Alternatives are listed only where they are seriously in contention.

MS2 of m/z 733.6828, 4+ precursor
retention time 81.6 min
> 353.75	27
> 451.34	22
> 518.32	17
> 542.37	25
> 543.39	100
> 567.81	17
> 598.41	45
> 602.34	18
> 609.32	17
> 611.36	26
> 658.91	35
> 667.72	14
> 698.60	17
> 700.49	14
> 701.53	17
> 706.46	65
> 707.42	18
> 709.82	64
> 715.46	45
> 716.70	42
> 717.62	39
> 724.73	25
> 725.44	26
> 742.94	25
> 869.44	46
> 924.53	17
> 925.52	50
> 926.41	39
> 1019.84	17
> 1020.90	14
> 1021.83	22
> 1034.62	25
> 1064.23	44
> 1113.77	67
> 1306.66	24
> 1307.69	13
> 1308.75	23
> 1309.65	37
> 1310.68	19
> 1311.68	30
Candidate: [TMTpro]-K[TMTpro]SEASPAPRPPASLEVPSAK[TMTpro], strong, 90%
Mods: a TMTpro tag on the N-terminus, a TMTpro tag on K1 and a TMTpro tag on K20
Chemical formula: C112[13C]21H222N28[15N]6O38
Calculated mass: 2930.7011 Da
Precursor error: +0.3 ppm
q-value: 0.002
Source protein: Protein FAM193B (FAM193B, Q96PV7)
Measured neutral mass: 2930.702 Da
Order taken from the database: K1-R9, P10-A12, S13-E15, S18-A19
Annotation: 451.34 = y1; 609.32 = y3; 706.46 = y4; 353.75 = y4^2; 567.81 = y8^2; 700.49 = y11^2; 1064.23 = b15^2; 1113.77 = b16^2; 742.94 = b16^3; 925.52 = a3; 709.82 = b15^3 or a1; 707.42 = y4 isotope

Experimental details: Species: Homo sapiens. Sample details: strain: HEK293; material: streptavidin pulldown of cell lysate; extract: biotinylated proteins (BASU proximity labelling, streptavidin enrichment); mixed conditions: ZIKV sfRNA-BoxB or control RNA motif, Zika virus or mock infection. Cleaved with trypsin. Spectra were acquired by CID fragmentation; the instrument was Q Exactive HF. Fragments were measured at unit resolution, so match them within 0.5 m/z.